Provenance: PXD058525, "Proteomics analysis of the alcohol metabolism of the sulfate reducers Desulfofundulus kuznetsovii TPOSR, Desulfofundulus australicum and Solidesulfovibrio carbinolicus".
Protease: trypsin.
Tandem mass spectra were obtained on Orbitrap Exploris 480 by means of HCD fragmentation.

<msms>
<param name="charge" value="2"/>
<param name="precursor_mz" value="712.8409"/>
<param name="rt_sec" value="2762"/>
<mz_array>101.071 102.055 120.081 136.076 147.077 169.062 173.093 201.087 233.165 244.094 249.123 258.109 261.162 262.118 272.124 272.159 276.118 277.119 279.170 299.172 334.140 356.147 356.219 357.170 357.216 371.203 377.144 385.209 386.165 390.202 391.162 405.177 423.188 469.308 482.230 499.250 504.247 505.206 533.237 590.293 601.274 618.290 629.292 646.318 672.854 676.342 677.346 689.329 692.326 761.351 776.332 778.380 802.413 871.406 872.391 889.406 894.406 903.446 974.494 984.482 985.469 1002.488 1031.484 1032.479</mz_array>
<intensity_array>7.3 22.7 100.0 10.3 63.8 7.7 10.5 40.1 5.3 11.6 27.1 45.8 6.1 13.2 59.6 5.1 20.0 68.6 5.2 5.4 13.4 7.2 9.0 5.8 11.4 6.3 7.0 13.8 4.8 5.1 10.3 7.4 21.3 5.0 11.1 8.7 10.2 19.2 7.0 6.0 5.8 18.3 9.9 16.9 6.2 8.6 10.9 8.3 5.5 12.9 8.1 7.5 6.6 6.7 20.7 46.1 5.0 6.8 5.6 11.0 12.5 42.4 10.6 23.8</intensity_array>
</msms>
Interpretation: AEAINFDQIFEGA
Reliability: 99%
Close rivals: none close
Mods: none; Theoretical neutral mass: 1423.6620 Da; Explained intensity: 77%; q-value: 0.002; Cleavage: one end was not made by the enzyme
Assignments:
- 101.071: Q immonium
- 102.055: E immonium
- 120.081: F immonium
- 147.077: y2
- 173.093: a2
- 201.087: b2
- 233.165: int. IF-CO
- 244.094: int. DQ
- 249.123: int. FE-CO
- 258.109: y3-H2O
- 261.162: int. IF
- 262.118: int. NF
- 272.124: b3
- 276.118: y3
- 277.119: int. FE
- 299.172: int. AIN
- 334.140: int. FEG
- 357.216: a4
- 377.144: int. NFD
- 385.209: b4
- 390.202: int. IFE
- 391.162: int. FDQ
- 405.177: y4-H2O
- 423.188: y4
- 482.230: b5-NH3
- 499.250: b5
- 504.247: int. FDQI
- 505.206: int. NFDQ
- 629.292: b6-NH3
- 646.318: b6
- 761.351: b7
- 889.406: b8
- 974.494: a9
- 984.482: b9-H2O
- 985.469: b9-NH3
- 1002.488: b9